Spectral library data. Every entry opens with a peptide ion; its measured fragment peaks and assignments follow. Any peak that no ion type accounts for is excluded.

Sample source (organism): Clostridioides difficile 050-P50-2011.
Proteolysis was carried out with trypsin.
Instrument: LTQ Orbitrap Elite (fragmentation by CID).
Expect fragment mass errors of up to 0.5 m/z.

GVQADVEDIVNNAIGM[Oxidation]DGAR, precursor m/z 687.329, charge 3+
303.24   3 "y3"
356.25   4 "b4"
368.26   7 "y7^2+"
418.27   6 "y4"
460.89   4 "y9^2+"
471.20   5 "b5"
517.78   7 "y10^2+"
565.31   6 "y5"
567.53   10 "y11^2+"
570.33   17 "b6"
571.38   4 "b6 13C"
622.35   100 "y6"
623.47   27 "y6 13C"
627.71   13 "b12^2+"
654.60   8 "b13-H2O^2+"
663.60   46 "b13^2+"
699.44   6 "b7"
720.09   11 "b14^2+"
735.45   53 "y7"
736.46   16 "y7 13C"
746.11   16 "y14^2+"
795.67   9 "y15^2+"
806.45   10 "y8"
807.55   3 "y8 13C"
814.44   4 "b8"
888.70   21 "y17^2+"
920.54   7 "y9"
927.50   14 "b9"
928.58   5 "b9 13C"
952.78   21 "y18^2+"
1026.60   11 "b10"
1027.60   5 "b10 13C"
1034.59   8 "y10"
1035.57   3 "y10 13C"
1325.71   12 "b13"
1326.71   8 "b13 13C"
Probability correct: 0.99

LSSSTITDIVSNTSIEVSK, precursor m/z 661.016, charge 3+
459.93   31 "b9^2+"
462.33   46 "y4"
482.88   29 "y9^2+"
509.38   100 "b10^2+"
532.49   35 "y10^2+"
575.47   45 "y5"
697.12   43 "y13^2+"
763.54   35 "y7"
805.54   34 "b8"
825.13   45 "b16^2+"
877.58   41 "y8"
918.57   74 "b9"
919.62   28 "b9 13C"
964.57   92 "y9"
965.63   35 "y9 13C"
Probability correct: 0.99

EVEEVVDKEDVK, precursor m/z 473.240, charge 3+
211.04   14 "b2-H2O"
246.26   18 "y2"
340.21   17 "b3-H2O"
367.32   13 "y6^2+"
397.38   20 "y10^3+"
416.84   70 "y7^2+"
466.26   22 "y8^2+"
490.36   5 "y4"
530.95   100 "y9^2+"
568.32   18 "b5-H2O"
595.51   98 "y10^2+"
Probability correct: 0.99

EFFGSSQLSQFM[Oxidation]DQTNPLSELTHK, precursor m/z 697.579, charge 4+
406.29   8 "b3-H2O"
463.05   14 "y8^2+ or b4-H2O"
559.93   58 "y14^3+"
631.60   79 "y16^3+"
669.21   36 "y17^3+"
741.07   50 "y19^3+"
765.59   88 "y13^2+"
783.16   41 "b7"
839.16   100 "y14^2+"
878.46   11 "b8-H2O"
879.56   7 "b8-H2O 13C"
896.55   11 "b8"
903.34   48 "y15^2+"
946.79   83 "y16^2+"
1003.36   26 "y17^2+"
Probability correct: 0.99